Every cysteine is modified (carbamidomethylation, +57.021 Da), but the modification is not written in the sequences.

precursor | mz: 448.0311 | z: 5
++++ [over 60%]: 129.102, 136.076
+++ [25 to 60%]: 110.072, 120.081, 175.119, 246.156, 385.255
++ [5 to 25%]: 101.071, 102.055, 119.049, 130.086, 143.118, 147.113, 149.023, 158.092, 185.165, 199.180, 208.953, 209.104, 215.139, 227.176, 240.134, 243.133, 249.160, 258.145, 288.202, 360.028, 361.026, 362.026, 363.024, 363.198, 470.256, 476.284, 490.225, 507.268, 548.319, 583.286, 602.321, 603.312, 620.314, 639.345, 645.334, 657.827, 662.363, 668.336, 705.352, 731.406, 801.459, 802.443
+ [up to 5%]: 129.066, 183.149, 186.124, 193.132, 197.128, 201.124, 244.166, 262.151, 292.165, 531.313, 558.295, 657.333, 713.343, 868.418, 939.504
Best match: LYKEELEQTYHAKLEN(deam)AR [90%]
Modifications: deamidation on N16
Calculated monoisotopic mass: 2235.1172 Da
Precursor error: +0.9 ppm
Protein's organism: Homo sapiens
Order not shown by the fragments: L1-Y10, E15-N16
Fragment annotation:
imm Q 101.071
imm E 102.055
imm H 110.072
imm Y 136.076
y1-NH3 158.092
y1 175.119
y2 246.156
a2 249.160
y8²⁺ 470.256
y4 490.225
y5 603.312
b5-H2O 645.334
y11-H2O²⁺ 657.333
y11-NH3²⁺ 657.827
y6 731.406
y7 802.443
y8 939.504

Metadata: The sample is from Homo sapiens. Sample conditions: material: peripheral blood mononuclear cells; treatment: inflammatory stimulation; extract: nuclear proteins; method: Q Exactive LC-MS/MS. Protein digestion was performed with trypsin. Peptide fragmentation: HCD.